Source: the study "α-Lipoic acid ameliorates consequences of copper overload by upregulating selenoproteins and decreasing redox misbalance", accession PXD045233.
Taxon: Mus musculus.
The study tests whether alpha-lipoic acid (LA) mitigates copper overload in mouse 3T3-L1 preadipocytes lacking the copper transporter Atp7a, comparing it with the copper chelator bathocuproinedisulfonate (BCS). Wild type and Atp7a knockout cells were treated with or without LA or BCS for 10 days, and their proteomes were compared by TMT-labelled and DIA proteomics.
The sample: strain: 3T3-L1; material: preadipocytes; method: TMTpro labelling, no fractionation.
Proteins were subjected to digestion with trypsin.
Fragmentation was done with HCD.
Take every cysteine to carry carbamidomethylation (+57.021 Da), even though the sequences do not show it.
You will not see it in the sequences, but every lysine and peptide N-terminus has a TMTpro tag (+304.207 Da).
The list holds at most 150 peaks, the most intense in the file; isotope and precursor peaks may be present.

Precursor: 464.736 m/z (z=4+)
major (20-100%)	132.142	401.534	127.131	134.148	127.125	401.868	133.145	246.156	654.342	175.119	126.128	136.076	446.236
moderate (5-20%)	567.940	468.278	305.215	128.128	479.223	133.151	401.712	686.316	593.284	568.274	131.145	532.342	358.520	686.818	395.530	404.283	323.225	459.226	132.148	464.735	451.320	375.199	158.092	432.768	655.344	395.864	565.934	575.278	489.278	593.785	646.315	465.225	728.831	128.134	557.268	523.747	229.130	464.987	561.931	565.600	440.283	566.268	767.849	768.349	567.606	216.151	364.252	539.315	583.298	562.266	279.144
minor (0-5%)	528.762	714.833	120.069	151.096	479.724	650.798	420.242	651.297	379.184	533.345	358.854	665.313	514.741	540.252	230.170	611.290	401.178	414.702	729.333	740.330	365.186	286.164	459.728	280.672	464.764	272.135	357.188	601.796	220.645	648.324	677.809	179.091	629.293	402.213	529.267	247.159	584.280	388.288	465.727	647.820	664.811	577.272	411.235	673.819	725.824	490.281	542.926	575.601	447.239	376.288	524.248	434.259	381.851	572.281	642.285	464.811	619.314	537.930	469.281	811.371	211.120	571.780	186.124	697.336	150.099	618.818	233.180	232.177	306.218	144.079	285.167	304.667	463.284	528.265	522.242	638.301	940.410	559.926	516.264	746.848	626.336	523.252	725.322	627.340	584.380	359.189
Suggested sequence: YADERDRAEAEAR, confident
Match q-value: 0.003; Source protein: Myosin-11 (Myh11, O08638); Species: Mus musculus; Measured neutral mass: 1854.915 Da; Residues the ladder does not order: none
Fragment ions:
  126.128 reporter
  127.125 reporter
  127.131 reporter
  128.128 reporter
  128.134 reporter
  131.145 reporter
  132.142 reporter
  132.148 reporter
  133.145 reporter
  133.151 reporter
  134.148 reporter
  136.076 imm Y
  158.092 y1-NH3
  175.119 y1
  229.130 y2-NH3
  246.156 y2
  247.159 y2 isotope
  272.135 internal RD
  305.215 tag ion
  306.218 tag ion isotope
  357.188 y3-H2O
  358.520 y9 3+
  358.854 y9 3+ isotope
  359.189 y9 3+ 2nd isotope
  375.199 y3
  401.178 internal DER
  401.534 y10 3+
  401.712 y7 2+
  401.868 y10 3+ isotope
  402.213 y7 2+ isotope
  440.283 a1
  446.236 y4
  447.239 y4 isotope
  459.226 y8 2+
  459.728 y8 2+ isotope
  464.735 parent 4+
  464.987 parent 4+ isotope
  468.278 b1
  469.281 b1 isotope
  528.265 y9-H2O 2+
  528.762 y9-NH3 2+
  529.267 y9-NH3 2+ isotope
  539.315 b2
  557.268 y5-H2O
  575.278 y5
  593.284 y10-NH3 2+
  593.785 y10-NH3 2+ isotope
  601.796 y10 2+
  619.314 parent 3+
  629.293 y6-NH3
  646.315 y6
  650.798 y11-NH3 2+
  651.297 y11-NH3 2+ isotope
  654.342 b3
  655.344 b3 isotope
  686.316 y12-NH3 2+
  686.818 y12-NH3 2+ isotope
  697.336 b9-NH3 2+